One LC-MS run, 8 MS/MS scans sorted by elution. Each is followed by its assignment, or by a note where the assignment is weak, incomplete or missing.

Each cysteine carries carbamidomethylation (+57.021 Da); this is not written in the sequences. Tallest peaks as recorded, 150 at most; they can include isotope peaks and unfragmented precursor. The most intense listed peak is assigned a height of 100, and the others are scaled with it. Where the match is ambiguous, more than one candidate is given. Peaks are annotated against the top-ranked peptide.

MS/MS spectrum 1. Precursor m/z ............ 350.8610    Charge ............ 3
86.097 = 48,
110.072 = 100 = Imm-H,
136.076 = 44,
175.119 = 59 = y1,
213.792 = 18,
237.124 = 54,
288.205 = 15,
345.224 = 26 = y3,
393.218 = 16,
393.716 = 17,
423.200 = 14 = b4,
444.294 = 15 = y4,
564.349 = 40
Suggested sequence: HAVDPSVVAR [probable, 90%]
Modified residues: none

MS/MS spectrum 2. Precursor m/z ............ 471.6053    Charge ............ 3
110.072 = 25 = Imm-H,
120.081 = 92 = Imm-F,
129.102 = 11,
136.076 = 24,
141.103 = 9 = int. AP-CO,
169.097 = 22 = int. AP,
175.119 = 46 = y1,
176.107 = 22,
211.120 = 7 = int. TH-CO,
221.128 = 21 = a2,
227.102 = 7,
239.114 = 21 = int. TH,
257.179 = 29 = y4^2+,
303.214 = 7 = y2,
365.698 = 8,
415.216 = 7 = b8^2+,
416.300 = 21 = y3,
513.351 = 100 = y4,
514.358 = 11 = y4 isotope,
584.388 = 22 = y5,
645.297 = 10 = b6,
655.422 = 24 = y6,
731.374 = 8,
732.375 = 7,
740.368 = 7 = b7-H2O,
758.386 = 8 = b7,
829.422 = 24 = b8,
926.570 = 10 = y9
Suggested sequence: FTTHTGIAAPLKR [secure, 99%]
Modified residues: none

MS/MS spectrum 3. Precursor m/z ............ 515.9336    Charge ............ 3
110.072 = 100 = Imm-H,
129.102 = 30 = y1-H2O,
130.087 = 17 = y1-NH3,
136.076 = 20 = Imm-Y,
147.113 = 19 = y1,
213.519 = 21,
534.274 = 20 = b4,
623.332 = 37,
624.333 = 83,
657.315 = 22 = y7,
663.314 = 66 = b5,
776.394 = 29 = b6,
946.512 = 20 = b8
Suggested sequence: YRVDELIGHGGMAK [probable, 90%]
Modified residues: none

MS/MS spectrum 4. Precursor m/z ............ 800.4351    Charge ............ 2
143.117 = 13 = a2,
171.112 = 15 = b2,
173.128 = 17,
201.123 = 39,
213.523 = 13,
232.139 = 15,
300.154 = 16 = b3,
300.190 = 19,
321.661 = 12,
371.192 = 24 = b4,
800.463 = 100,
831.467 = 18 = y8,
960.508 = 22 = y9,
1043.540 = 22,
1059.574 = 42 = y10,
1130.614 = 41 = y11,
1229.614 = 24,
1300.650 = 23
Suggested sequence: AVEAVAVEVSAQALSR [probable, 90%]
Modified residues: none
Looks chimeric with: SLVADAGAEQLLAEGR/2 at m/z 800.42, with 201.123 is b2, 232.139 is y2, 300.190 is b3, 1043.540 is y10, 1229.614 is y12, 1300.650 is y13

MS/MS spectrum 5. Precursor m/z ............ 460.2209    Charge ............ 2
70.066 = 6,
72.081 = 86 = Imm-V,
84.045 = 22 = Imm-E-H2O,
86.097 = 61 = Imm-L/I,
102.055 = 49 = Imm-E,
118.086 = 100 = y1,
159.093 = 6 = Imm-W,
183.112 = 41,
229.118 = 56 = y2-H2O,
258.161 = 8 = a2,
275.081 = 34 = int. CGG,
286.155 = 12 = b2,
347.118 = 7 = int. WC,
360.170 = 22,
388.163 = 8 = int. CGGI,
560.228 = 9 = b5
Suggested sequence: VWCGGIEV [probable, 90%]
Modified residues: only the fixed ones

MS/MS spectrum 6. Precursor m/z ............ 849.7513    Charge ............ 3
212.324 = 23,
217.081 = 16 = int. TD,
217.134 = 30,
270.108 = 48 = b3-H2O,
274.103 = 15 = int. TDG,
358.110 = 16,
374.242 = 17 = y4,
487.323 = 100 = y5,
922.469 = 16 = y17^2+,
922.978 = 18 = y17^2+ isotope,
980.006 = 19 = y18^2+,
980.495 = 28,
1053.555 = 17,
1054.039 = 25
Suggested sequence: ATDGPFDDSEANPVRPYIDLGGIK [uncertain, 60%]; else none of these [uncertain, 40%]

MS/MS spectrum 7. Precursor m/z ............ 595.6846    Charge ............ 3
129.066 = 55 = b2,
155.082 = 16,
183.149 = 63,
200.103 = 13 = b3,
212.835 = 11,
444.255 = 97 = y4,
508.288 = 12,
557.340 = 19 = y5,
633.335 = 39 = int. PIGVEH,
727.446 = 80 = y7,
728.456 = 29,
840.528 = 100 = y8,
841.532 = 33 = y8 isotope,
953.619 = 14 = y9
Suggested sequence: GAAPIGVEHILGILPATR [probable, 90%]
Modified residues: none

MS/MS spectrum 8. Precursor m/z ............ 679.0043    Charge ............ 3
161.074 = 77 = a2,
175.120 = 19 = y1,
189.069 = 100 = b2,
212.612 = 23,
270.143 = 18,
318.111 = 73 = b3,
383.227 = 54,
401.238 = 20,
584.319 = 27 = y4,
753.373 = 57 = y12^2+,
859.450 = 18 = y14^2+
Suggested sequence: GMEIVYDTASLRDYFVR [probable, 90%]
Modified residues: none

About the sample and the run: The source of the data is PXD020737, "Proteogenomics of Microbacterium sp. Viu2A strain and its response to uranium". Sample: Microbacterium sp. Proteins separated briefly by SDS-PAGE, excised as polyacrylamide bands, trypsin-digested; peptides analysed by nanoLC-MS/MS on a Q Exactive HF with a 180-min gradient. Conditions of this sample: strain: Viu2A. The proteins were cleaved with trypsin. Which instrument? Q Exactive HF.